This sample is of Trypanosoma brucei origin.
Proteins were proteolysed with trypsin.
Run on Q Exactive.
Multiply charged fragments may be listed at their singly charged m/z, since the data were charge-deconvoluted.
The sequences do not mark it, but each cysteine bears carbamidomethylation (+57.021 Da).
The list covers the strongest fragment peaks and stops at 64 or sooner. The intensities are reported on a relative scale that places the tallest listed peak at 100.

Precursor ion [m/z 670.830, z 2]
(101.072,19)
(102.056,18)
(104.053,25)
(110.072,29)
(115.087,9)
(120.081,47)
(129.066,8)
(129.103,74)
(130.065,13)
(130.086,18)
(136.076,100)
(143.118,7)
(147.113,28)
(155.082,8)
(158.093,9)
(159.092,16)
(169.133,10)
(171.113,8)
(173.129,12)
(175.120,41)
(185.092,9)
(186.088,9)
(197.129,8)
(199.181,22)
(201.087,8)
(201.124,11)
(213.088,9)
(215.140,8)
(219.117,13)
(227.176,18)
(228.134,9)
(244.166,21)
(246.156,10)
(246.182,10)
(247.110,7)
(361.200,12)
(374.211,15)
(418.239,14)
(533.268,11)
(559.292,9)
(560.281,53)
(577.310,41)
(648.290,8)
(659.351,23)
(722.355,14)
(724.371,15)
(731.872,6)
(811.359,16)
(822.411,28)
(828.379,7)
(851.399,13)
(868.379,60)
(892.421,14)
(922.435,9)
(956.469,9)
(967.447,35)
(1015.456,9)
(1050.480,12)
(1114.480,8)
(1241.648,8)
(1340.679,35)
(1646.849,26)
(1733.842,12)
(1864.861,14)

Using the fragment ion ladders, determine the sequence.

Precursor m/z = 670.830, charge = 2+, neutral mass = 1339.645 Da.

The y series goes from the C-terminus, and its starting value is water plus a proton (19.018):
y1 175.120: +156.102 = R
y? 418.239: +243.119 = a gap, perhaps D + K, or G + W, or R + S
y? 533.268: +115.029 = D
y? 648.290: +115.022 = D
y? 811.359: +163.069 = Y
y? 868.379: +57.020 = G
y? 967.447: +99.068 = V
y? 1114.480: +147.033 = M(+15.99)
From the last y ion up to MH+: 226.17 = maybe L/I + L/I

The b-ion series, read from the N-terminus, with a start of 1.007 (one proton):
b2 227.176: +226.169 = maybe L/I + L/I
b3 374.211: +147.035 = M(+15.99)

Together the steps give (226.169 Da)M[Oxidation]VGYDD(243.119 Da)R, with each open stretch written as its mass.

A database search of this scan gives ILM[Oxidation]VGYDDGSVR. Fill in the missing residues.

IL accounts for the 226.169 gap (calc. 226.168).
GSV accounts for the 243.119 gap (calc. 243.122).
Its calculated mass is 1339.644 Da, and the precursor gives 1339.645.

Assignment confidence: 0.99
Labelled peaks: 104.053 imm. M, 136.076 imm. Y, 158.093 y1-NH3, 175.120 y1, 199.181 a2, 227.176 b2, 374.211 b3, 418.239 y4, 533.268 y5, 648.290 y6, 811.359 y7, 868.379 y8, 967.447 y9, 1050.480 y10-CH4SO, 1114.480 y10